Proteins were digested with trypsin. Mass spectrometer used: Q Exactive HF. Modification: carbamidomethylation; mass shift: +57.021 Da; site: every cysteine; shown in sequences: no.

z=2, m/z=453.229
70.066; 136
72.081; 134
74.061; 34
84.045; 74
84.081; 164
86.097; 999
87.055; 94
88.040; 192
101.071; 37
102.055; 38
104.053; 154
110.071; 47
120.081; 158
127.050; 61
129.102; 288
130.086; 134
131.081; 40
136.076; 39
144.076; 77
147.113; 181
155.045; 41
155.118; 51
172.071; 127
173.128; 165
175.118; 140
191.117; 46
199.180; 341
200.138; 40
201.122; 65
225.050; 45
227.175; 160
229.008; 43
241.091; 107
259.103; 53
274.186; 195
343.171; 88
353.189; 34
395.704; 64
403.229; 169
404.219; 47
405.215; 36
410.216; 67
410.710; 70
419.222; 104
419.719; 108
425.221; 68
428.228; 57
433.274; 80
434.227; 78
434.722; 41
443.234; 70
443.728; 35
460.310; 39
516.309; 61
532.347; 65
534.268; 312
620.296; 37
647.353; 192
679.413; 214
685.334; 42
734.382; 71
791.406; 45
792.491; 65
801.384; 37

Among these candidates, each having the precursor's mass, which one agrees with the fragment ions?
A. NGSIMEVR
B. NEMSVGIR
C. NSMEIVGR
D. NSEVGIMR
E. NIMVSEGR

Pick A, NGSIMEVR.

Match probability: 99%
Fragment annotation: 72.081 [Imm-V]; 84.045 [Imm-E-H2O]; 86.097 [Imm-L/I]; 87.055 [a1]; 102.055 [Imm-E]; 104.053 [Imm-M]; 144.076 [a2]; 155.045 [b2-NH3]; 172.071 [b2]; 173.128 [internal SI-CO]; 175.118 [y1]; 201.122 [internal SI]; 241.091 [b3-H2O]; 259.103 [b3]; 274.186 [y2]; 403.229 [y3]; 534.268 [y4]; 647.353 [y5]; 734.382 [y6]; 791.406 [y7]
Likely interfering peptide: ILFVGTKK, 2+, precursor 453.29. Ions: 147.113 [y1]; 227.175 [b2]; 433.274 [y4]; 532.347 [y5]; 679.413 [y6]; 792.491 [y7]